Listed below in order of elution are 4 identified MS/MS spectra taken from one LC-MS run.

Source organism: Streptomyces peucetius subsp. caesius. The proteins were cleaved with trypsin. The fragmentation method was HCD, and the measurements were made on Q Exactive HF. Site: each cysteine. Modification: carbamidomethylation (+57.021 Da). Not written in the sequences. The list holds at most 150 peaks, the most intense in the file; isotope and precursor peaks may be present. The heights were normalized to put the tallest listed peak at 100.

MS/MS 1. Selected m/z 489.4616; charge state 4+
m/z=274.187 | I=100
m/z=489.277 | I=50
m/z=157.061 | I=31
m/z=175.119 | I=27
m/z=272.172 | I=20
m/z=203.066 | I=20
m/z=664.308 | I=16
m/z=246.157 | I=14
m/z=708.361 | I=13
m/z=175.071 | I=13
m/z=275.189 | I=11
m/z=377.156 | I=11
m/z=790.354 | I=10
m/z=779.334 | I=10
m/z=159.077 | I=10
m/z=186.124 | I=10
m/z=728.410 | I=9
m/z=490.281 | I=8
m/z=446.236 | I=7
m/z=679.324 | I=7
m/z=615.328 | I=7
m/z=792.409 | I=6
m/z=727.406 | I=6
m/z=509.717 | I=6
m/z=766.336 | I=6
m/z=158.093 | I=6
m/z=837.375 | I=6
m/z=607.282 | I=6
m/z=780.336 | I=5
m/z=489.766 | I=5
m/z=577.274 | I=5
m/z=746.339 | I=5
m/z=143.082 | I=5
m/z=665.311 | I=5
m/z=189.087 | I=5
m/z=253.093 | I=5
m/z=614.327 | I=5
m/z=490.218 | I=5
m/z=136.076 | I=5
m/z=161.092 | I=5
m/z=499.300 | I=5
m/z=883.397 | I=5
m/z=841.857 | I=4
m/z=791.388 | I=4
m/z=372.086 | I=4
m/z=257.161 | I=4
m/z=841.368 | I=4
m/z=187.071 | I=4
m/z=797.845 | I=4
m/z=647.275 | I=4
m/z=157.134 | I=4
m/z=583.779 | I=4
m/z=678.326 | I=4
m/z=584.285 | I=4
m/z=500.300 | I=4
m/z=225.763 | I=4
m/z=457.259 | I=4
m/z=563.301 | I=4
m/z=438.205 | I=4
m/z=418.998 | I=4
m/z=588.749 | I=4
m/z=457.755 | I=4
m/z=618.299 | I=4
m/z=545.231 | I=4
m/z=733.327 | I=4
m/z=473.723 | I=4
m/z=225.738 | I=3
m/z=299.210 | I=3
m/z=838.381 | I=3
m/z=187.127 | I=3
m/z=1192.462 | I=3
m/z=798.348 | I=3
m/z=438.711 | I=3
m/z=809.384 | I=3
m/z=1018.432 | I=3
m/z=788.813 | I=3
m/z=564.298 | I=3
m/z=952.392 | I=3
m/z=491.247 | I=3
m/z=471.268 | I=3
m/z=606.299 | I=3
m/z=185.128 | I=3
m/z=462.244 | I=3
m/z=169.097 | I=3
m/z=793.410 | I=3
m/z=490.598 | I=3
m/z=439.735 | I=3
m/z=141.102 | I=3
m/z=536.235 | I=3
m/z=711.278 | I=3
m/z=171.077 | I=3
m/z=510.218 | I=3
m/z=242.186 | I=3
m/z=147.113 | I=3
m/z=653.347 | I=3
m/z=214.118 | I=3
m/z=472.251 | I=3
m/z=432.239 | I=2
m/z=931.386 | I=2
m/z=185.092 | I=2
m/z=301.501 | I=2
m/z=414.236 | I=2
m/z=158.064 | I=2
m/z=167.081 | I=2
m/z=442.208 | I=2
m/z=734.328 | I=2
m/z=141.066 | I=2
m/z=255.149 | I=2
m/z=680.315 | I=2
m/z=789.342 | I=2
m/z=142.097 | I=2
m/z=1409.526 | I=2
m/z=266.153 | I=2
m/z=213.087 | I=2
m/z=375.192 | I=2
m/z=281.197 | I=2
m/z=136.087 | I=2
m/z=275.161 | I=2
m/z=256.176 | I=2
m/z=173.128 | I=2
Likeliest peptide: SDASEYRTEHDSMGDVR, confident
Explained peaks:
274.187  y2
175.119  y1
203.066  b2
664.308  y6
175.071  a2
275.189  y2 isotope
779.334  y7
446.236  y4
158.093  y1-NH3
780.336  y7 isotope
577.274  y5
665.311  y6 isotope
136.076  immonium Y
257.161  y2-NH3
841.368  y14++
797.845  y13++
588.749  b10++
733.327  y12++
798.348  y13++ isotope
789.342  y13-NH3++
256.176  y2-H2O

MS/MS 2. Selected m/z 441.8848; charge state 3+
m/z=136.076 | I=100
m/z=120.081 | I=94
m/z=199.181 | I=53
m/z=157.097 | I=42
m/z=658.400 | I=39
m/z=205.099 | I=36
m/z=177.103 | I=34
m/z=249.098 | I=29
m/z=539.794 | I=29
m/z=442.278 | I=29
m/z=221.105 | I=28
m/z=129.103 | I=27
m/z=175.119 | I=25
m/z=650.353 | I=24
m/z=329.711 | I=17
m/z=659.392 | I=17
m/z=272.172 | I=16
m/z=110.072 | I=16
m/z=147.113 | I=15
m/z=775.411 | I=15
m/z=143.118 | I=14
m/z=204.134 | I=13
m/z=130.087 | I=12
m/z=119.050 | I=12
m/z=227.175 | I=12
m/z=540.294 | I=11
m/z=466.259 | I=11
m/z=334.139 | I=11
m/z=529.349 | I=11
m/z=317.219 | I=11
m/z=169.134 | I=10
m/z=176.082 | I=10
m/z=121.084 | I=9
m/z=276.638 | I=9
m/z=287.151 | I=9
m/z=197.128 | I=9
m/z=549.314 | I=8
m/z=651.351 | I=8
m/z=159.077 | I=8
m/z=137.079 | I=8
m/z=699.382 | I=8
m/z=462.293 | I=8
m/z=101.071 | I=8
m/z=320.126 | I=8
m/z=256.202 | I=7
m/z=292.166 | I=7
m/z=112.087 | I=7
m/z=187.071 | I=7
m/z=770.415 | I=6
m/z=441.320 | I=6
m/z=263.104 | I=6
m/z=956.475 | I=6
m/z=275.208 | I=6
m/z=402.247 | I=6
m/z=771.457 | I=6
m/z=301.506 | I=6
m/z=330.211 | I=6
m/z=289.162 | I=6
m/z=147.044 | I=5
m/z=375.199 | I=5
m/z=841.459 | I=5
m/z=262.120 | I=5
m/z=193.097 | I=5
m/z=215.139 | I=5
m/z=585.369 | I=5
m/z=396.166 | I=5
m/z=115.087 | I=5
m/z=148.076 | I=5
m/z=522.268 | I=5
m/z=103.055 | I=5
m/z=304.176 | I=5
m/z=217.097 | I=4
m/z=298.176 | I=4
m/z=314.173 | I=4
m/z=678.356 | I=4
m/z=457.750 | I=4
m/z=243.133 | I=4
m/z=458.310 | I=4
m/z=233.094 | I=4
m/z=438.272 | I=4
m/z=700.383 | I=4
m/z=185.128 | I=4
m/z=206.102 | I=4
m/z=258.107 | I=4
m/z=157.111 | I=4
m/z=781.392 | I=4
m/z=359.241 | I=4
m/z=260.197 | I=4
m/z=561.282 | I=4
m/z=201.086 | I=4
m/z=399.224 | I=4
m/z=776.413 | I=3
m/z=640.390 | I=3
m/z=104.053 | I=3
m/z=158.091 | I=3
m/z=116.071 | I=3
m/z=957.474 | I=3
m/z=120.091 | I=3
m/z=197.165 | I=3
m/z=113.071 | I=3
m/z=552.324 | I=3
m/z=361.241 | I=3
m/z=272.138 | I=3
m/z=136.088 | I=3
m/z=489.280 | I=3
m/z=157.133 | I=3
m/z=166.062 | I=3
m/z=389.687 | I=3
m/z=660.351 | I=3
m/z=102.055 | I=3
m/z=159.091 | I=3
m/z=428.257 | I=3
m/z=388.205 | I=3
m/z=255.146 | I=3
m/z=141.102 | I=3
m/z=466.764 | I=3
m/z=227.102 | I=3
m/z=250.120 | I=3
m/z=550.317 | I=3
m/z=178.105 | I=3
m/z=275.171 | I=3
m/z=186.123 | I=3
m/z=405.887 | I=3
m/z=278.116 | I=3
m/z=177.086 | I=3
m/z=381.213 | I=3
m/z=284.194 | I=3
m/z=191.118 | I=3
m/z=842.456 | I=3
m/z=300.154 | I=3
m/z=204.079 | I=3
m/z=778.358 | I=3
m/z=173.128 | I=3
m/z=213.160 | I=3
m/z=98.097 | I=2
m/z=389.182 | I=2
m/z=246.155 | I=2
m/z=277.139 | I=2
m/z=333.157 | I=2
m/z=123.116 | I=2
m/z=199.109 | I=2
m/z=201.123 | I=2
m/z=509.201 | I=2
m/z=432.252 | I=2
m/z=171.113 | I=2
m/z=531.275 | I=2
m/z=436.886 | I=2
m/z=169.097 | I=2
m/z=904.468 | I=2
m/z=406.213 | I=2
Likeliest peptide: YGFDAAFNYKK, confident
Explained peaks:
136.076  immonium Y
120.081  immonium F
129.103  y1-H2O
147.113  y1
130.087  y1-NH3
334.139  FDA internal
121.084  immonium F isotope
137.079  immonium Y isotope
699.382  y5
320.126  GFD internal
770.415  y6
956.475  y8
275.208  y2
841.459  y7
193.097  a2
438.272  y3
700.383  y5 isotope
258.107  DAA internal
957.474  y8 isotope
552.324  y4
842.456  y7 isotope
333.157  AFN internal

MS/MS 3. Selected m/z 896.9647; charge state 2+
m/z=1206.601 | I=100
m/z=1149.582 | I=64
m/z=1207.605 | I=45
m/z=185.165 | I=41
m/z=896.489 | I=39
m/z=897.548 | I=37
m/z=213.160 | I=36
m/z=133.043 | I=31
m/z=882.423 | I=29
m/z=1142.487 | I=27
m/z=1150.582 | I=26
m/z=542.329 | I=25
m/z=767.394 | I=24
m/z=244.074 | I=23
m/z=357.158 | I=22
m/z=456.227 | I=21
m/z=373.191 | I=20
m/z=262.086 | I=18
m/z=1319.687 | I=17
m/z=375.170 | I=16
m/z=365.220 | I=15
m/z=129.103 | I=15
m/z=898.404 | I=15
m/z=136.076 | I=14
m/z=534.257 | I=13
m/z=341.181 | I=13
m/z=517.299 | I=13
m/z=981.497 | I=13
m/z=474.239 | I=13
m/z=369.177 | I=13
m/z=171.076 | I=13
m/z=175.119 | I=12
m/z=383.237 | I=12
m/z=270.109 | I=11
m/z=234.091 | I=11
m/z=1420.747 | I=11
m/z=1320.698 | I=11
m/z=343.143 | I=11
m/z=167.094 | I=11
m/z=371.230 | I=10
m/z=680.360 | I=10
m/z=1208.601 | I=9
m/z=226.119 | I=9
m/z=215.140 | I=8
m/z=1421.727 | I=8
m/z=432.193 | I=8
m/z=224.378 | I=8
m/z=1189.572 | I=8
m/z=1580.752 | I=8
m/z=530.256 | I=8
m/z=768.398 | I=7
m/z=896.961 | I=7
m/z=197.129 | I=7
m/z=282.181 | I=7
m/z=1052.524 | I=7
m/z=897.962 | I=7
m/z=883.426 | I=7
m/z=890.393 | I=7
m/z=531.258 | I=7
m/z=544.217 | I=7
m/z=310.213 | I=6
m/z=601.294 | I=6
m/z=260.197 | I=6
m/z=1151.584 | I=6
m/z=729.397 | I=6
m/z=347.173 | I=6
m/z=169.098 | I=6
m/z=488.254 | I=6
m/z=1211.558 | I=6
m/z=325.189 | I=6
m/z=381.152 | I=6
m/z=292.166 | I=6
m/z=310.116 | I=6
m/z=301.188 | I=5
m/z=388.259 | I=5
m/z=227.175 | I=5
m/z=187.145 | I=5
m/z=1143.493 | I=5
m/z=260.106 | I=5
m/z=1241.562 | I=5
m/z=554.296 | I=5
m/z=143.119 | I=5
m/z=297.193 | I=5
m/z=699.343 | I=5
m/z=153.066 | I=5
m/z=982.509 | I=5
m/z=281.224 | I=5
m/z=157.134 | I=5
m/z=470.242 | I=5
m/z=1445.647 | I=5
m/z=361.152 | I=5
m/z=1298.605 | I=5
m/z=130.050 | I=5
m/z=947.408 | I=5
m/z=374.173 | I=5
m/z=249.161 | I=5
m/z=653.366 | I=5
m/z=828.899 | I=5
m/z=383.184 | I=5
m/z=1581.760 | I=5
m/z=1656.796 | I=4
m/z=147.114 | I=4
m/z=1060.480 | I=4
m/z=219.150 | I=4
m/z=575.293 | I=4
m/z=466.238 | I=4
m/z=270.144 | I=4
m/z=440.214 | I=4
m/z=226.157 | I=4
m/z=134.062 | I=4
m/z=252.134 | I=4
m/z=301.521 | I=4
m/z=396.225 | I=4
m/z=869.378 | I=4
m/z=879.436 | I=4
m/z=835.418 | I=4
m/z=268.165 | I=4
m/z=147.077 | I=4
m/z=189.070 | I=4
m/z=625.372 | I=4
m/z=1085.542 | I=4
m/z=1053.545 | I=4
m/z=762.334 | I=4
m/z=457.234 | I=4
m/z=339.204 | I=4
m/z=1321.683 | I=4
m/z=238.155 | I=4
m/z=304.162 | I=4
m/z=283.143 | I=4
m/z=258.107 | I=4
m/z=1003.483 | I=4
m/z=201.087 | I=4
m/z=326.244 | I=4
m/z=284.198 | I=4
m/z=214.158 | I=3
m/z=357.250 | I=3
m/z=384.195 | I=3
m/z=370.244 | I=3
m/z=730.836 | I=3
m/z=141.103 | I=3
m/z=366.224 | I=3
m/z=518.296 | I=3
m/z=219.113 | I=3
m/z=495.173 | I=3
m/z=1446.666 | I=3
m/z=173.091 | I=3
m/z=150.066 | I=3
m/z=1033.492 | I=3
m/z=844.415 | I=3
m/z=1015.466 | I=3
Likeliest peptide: IVCTLGPAVDSYEQLK, confident
Explained peaks:
1206.601  y11
1149.582  y10
1207.605  y11 isotope
185.165  a2
213.160  b2
133.043  immonium C(cam)
882.423  y7
1150.582  y10 isotope
767.394  y6
244.074  CT-H2O internal
357.158  CTL-H2O internal
456.227  b4-H2O
373.191  b3
262.086  CT internal
1319.687  y12
375.170  CTL internal
129.103  y1-H2O
136.076  immonium Y
534.257  YEQL internal
517.299  y4
981.497  y8
474.239  b4
234.091  CT-CO internal
1420.747  y13
1320.698  y12 isotope
343.143  VCT-H2O internal
371.230  y3-NH3
680.360  y5
1208.601  y11 2nd isotope
226.119  GPA internal
215.140  TL internal
432.193  CTLG internal
1189.572  y11-NH3
1580.752  y14
768.398  y6 isotope
896.961  parent++
197.129  TL-H2O internal
1052.524  y9
883.426  y7 isotope
260.197  y2
1151.584  y10 2nd isotope
169.098  PA internal
325.189  GPAV internal
388.259  y3
187.145  TL-CO internal
260.106  VC internal
361.152  VCT internal
1581.760  y14 isotope
147.114  y1
575.293  y10++
268.165  LGP internal
457.234  b4-H2O isotope
339.204  LGPA internal
258.107  EQ internal
370.244  y3-H2O
141.103  PA-CO internal
495.173  DSYE internal

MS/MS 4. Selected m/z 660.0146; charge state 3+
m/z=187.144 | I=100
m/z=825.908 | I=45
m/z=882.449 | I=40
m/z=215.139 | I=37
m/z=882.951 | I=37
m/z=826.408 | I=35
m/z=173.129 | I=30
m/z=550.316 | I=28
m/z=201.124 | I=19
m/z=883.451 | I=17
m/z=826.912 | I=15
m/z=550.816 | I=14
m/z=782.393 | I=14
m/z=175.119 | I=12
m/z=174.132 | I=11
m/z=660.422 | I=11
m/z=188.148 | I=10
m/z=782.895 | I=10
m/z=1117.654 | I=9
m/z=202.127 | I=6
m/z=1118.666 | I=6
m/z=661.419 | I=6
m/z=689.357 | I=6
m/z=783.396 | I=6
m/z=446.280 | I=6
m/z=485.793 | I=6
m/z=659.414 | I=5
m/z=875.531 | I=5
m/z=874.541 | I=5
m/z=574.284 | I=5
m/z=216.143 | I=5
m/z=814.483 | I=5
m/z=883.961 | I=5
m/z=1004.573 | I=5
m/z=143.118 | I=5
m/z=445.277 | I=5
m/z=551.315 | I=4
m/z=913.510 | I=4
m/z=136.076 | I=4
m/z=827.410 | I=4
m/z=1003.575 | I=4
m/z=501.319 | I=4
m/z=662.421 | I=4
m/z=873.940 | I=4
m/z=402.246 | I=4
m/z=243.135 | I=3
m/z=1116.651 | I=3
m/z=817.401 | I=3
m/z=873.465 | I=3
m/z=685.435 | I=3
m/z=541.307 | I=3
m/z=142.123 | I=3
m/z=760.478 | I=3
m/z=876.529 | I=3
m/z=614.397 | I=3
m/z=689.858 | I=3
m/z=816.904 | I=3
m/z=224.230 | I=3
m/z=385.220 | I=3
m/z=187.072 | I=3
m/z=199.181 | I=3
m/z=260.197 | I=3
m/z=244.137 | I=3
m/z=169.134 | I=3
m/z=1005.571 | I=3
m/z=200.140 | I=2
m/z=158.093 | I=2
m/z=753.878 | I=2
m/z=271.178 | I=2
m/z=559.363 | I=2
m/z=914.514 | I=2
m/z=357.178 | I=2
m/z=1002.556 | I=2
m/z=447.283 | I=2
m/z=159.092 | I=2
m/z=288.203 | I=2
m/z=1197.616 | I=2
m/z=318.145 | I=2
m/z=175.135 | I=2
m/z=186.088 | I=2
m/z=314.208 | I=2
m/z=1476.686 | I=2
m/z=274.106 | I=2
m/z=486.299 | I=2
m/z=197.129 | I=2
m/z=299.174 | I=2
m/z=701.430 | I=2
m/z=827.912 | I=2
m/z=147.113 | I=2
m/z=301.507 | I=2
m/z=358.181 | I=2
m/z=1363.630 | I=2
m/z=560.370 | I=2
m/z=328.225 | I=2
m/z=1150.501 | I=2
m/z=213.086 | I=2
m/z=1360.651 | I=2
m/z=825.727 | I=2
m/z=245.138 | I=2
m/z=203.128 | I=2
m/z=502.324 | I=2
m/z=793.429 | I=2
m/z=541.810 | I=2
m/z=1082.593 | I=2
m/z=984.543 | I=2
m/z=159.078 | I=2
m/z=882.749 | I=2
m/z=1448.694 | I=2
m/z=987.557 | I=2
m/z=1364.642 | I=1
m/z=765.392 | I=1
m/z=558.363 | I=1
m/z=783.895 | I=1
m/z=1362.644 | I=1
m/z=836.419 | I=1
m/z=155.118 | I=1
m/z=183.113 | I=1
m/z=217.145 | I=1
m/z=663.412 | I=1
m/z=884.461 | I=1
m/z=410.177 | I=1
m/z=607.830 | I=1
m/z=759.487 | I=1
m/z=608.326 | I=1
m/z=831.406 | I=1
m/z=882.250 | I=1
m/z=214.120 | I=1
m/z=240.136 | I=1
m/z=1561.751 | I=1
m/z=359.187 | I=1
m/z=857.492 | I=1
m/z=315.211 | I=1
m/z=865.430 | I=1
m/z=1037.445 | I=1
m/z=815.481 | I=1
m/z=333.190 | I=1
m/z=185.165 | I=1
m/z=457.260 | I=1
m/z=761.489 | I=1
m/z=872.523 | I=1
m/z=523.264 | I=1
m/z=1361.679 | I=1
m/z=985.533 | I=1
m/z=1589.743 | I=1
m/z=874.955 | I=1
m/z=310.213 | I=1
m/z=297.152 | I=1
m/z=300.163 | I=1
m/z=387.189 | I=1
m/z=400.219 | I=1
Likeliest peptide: TLLSGEYDEREALVNIR, confident
Explained peaks:
187.144  a2
825.908  y14++
882.449  y15++
215.139  b2
882.951  y15++ isotope
826.408  y14++ isotope
173.129  LS-CO internal
550.316  y9++
201.124  LS internal
883.451  y15++ 2nd isotope
826.912  y14++ 2nd isotope
550.816  y9++ isotope
782.393  y13++
175.119  y1
188.148  a2 isotope
782.895  y13++ isotope
202.127  LS internal isotope
689.357  y11++
783.396  y13++ 2nd isotope
485.793  y8++
216.143  b2 isotope
814.483  y7
551.315  y9++ 2nd isotope
136.076  immonium Y
827.410  y14++ 3rd isotope
501.319  y4
873.940  y15-NH3++
402.246  y3
817.401  y14-NH3++
685.435  y6
541.307  y9-H2O++
614.397  y5
689.858  y11++ isotope
816.904  y14-H2O++
385.220  y3-NH3
187.072  GE internal
158.093  y1-NH3
753.878  y12++
271.178  y2-NH3
288.203  y2
1197.616  y10-NH3
314.208  LLS internal
274.106  SGE internal
486.299  y8++ isotope
197.129  b2-H2O
328.225  b3
203.128  LS internal 2nd isotope
502.324  y4 isotope
541.810  y9-H2O++ isotope
1082.593  y9-NH3
159.078  GE-CO internal
783.895  y13++ 3rd isotope
183.113  LS-H2O internal
217.145  b2 2nd isotope
607.830  y10++
608.326  y10++ isotope
214.120  VN internal
815.481  y7 isotope
310.213  b3-H2O
387.189  LSGE internal